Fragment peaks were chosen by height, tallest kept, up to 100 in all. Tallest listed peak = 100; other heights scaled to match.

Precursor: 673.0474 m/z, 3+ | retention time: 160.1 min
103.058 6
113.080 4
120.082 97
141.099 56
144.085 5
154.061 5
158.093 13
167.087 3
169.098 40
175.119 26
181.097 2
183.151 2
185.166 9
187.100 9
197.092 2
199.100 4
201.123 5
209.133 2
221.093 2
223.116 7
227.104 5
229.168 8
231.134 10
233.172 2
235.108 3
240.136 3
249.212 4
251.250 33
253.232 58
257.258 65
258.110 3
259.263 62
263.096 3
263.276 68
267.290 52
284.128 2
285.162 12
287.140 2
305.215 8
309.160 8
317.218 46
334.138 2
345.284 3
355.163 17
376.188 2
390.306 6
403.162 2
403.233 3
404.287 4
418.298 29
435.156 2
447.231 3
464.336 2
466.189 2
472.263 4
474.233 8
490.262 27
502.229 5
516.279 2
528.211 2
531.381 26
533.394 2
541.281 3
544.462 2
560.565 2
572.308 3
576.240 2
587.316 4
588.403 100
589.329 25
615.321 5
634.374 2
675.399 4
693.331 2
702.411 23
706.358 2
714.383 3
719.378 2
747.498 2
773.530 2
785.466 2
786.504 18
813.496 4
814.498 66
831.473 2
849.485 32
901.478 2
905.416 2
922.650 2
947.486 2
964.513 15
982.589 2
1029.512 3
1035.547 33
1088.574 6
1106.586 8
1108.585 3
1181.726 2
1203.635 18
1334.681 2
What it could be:
1) [+304.2071]-LLGPEPAADFLVSVER 0.99
Modified residues: a TMTpro tag on the N-terminus
Formula: C86[13C]7H150N20[15N]2O27
Calculated mass: 2016.1216 Da
Matched intensity: 51%
Bonds covered: 13 of 15
Precursor neutral mass: 2016.120 Da
Order taken from the database: P4-E5, V14-E15
Annotation: 120.082 -> Imm-F, 158.093 -> y1-NH3, 169.098 -> int. PA, 175.119 -> y1, 227.104 -> int. PE, 240.136 -> int. PAA, 258.110 -> int. AAD, 305.215 -> cleaved tag, 334.138 -> int. ADF, 355.163 -> int. PAAD, 376.188 -> int. DFL, 390.306 -> a1, 403.233 -> y3, 418.298 -> b1, 490.262 -> y4, 502.229 -> int. PAADF, 531.381 -> b2, 572.308 -> y5-NH3, 588.403 -> b3, 589.329 -> y5, 702.411 -> y6, 706.358 -> y13-H2O^2+, 786.504 -> a5, 814.498 -> b5, 831.473 -> y7-H2O, 849.485 -> y7, 947.486 -> y8-NH3, 964.513 -> y8, 982.589 -> b7, 1035.547 -> y9, 1088.574 -> y10-H2O, 1106.586 -> y10, 1203.635 -> y11

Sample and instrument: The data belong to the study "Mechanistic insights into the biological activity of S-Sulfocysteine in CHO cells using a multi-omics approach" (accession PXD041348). Organism of origin: Cricetulus griseus. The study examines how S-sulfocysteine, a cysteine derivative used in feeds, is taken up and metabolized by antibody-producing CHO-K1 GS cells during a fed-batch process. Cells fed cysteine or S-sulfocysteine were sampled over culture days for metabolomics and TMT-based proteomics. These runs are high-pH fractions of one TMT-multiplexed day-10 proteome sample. The peptides result from digestion with trypsin. The spectra were recorded on timsTOF Pro.